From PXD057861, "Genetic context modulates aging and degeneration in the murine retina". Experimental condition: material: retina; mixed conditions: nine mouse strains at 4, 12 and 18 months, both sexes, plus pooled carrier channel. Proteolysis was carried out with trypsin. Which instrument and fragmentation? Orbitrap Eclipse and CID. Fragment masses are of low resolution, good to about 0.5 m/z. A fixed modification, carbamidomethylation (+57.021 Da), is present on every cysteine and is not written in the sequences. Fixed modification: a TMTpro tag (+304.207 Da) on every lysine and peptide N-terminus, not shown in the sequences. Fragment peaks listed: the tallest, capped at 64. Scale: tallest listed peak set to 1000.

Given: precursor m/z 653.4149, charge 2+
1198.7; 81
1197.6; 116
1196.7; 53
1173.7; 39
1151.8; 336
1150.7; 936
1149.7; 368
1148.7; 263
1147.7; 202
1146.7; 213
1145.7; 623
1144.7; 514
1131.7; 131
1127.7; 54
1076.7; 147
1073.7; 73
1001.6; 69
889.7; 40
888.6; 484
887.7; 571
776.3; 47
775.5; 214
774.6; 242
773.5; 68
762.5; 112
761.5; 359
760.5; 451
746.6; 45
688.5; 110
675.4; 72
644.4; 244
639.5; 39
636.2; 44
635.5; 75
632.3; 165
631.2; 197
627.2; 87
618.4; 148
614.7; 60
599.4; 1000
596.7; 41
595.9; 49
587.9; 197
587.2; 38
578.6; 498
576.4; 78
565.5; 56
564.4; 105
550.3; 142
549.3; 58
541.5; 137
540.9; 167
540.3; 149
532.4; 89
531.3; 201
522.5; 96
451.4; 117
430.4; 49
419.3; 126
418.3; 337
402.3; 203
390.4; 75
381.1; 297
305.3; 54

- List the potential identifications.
  1. LLSGVLPFR: 99%

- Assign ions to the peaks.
  - y4, 532.4
- y6 +GV, 688.5
- y7 +S, 775.5
- y8 +L, 888.6
- b1 +L, 418.3
- b2 +L, 531.3
- b3 +S, 618.4
- b4 +G, 675.4
- b5 +V, 774.6
- b6 +L, 887.7
- b8 +PF, 1131.7
- y2-NH3, 305.3
- y3-NH3, 402.3
- a1, 390.4
- a5, 746.6
- precursor-H2O^2+, 644.4
- y7 isotope, 776.3
- y8 isotope, 889.7

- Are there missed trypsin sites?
  Missed cleavages: none.

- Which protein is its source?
  Nesprin-1 (Syne1, Q6ZWR6), residues 6335 to 6343.

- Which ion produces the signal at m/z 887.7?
  m/z 887.7, ion b6, the first 6 residues (LLSGVL), charge 1+.

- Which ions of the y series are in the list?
  y4, y6, y7 and y8.